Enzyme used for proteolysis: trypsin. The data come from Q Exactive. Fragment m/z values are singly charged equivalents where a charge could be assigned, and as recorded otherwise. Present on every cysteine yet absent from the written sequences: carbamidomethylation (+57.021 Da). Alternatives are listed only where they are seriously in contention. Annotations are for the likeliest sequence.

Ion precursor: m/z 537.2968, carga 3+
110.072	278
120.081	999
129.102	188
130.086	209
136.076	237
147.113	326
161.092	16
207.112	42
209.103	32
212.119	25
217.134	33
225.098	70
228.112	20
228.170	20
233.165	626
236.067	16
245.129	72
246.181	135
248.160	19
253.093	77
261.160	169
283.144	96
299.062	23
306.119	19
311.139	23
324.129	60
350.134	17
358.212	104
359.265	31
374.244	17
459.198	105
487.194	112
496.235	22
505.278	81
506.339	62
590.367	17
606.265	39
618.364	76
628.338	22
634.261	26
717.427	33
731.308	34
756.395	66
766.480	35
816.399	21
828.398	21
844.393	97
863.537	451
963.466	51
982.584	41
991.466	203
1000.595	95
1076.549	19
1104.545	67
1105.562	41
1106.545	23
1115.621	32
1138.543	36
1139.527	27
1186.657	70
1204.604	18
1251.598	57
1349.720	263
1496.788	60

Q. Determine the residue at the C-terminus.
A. K, that is, lysine.

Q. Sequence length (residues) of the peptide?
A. Residues: 13.

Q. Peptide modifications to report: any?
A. Modifications to report: none.

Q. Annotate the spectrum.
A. 147.113 [y1], 246.181 [y2], 359.265 [y3], 506.339 [y4], 766.480 [y6], 863.537 [y7], 1000.595 [y8], 1115.621 [y9], 1186.657 [y10], 1349.720 [y11], 1496.788 [y12], 261.160 [b2], 844.393 [b7], 991.466 [b8], 496.235 [b8^2+], 1104.545 [b9], 1251.598 [b10], 129.102 [y1-18], 130.086 [y1-17], 228.170 [y2-18], 233.165 [a2], 816.399 [a7], 963.466 [a8], 1076.549 [a9], 217.134 [int PF-28], 225.098 [int DH-28], 245.129 [int PF], 253.093 [int DH], 283.144 [int FY-28], 311.139 [int FY], 324.129 [int ADH], 350.134 [int YAD], 358.212 [int PFI], 374.244 [int IFL], 487.194 [int YADH], 505.278 [int PFIF], 618.364 [int PFIFL], 717.427 [int PFIFLV], 110.072 [H immonium], 120.081 [F immonium], 136.076 [Y immonium]

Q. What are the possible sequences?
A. LFYADHPFIFLVK
Estimated confidence: 0.99

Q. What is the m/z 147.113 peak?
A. The ion at m/z 147.113 is y1, corresponding to the last residue (K), charge 1+.